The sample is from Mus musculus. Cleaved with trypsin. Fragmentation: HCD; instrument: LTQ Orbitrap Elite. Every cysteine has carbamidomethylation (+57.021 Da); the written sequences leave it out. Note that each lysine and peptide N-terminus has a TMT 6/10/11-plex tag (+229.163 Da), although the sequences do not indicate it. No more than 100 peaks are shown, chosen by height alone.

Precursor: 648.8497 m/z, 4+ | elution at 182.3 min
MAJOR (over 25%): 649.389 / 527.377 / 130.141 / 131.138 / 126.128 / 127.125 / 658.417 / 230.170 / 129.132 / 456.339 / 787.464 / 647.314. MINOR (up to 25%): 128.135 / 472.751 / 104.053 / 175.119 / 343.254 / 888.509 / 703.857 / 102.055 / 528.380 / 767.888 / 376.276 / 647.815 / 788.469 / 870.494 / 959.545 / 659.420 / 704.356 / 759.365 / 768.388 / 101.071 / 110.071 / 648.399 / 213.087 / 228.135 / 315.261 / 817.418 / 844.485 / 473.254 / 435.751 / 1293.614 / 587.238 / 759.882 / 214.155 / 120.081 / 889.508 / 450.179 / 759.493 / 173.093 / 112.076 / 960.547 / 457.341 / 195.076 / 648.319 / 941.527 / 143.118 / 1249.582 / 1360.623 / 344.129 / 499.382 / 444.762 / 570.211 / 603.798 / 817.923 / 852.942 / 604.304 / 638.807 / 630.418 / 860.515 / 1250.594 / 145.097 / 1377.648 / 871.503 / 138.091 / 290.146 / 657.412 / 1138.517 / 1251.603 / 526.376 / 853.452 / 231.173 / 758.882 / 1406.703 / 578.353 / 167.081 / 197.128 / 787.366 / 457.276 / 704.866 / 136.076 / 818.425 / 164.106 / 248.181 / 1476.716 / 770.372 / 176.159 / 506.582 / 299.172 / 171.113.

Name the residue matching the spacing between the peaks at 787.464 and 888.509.
The difference is 101.045, which corresponds to threonine (T), residue mass 101.048.

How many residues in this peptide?
18 residues long.

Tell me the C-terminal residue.
R (arginine).

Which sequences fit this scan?
ILAMETAVQLSFDKHCDR
P(correct): 0.99

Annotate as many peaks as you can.
527.377: b_3+, 130.141: reporter ion, 131.138: reporter ion, 126.128: reporter ion, 127.125: reporter ion, 658.417: b_4+, 230.170: cleaved tag, 129.132: reporter ion, 456.339: b_2+, 787.464: b_5+, 128.135: reporter ion, 472.751: y_5++, 104.053: imm. M, 175.119: y_1+, 343.254: b_1+, 888.509: b_6+, 703.857: y_9++, 102.055: imm. E, 528.380: b_3+ 13C, 767.888: y_10++, 788.469: b_5+ 13C, 870.494: b_6-H2O+, 959.545: b_7+, 659.420: b_4+ 13C, 704.356: y_9++ 13C, 759.365: y_10-NH3++, 768.388: y_10++ 13C, 101.071: imm. Q, 110.071: imm. H, 228.135: int. VQ, 315.261: a_1+, 817.418: y_11++, 473.254: y_5++ 13C, 1293.614: y_8+, 587.238: y_4+, 120.081: imm. F, 889.508: b_6+ 13C, 450.179: y_3+, 173.093: int. TA, 960.547: b_7+ 13C, 457.341: b_2+ 13C, 941.527: b_7-H2O+, 143.118: int. AV-CO, 499.382: a_3+, 570.211: y_4-NH3+, 603.798: y_7++, 817.923: y_11++ 13C, 852.942: y_12++, 604.304: y_7++ 13C, 638.807: y_8-NH3++, 630.418: a_4+, 860.515: a_6+, 145.097: int. TA-CO, 871.503: b_6-H2O+ 13C, 290.146: y_2+, 231.173: cleaved tag 13C, 758.882: y_10-H2O++, 1406.703: y_9+, 818.425: y_11++ 13C2, 299.172: int. AVQ, 171.113: int. AV

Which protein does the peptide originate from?
Gem-associated protein 8 (Gemin8, Q8BHE1), residues 208 to 225.